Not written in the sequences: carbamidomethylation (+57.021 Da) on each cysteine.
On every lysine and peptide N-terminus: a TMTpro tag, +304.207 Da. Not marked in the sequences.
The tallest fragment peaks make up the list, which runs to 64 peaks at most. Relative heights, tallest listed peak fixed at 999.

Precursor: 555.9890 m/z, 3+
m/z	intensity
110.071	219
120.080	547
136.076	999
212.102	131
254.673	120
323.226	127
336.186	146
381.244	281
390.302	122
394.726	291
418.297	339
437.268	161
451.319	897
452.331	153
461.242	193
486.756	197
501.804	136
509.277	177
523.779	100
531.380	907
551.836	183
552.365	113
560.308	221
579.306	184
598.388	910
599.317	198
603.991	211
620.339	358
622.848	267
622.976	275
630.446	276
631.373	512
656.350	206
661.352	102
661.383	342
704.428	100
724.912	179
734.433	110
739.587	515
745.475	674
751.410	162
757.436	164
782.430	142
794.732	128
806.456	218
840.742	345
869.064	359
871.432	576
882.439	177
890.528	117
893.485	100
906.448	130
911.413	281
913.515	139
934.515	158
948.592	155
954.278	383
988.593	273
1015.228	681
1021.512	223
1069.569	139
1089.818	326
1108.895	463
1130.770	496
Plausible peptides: {"LLVDYCFK": 0.98}
Modified residues: only the fixed ones
Chemical formula: C66[13C]14H126N12[15N]4O19S
Precursor mass error: -0.3 ppm
Matched intensity: 32%
Bonds covered: 6 of 7
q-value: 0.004
Protein match: Sacsin (SACS, Q9NZJ4)
Residues: 3134-3141
Precursor neutral mass: 1664.945 Da
Order taken from the database: Y5-C6
Fragment assignments:
136.076  immonium Y
598.388  y2
531.380  b2
451.319  y1
745.475  b4
120.080  immonium F
418.297  b1
630.446  b3
461.242  y4++
390.302  a1
890.528  b5-H2O

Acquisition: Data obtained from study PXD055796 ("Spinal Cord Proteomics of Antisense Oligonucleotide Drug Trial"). The sample was sourced from Homo sapiens. Recorded for this sample: run type: fraction series; material: spinal cord tissue; extract: high-pH reversed-phase peptide fraction; fraction: 24. Protease: trypsin. Instrument: Orbitrap Astral (fragmentation by HCD).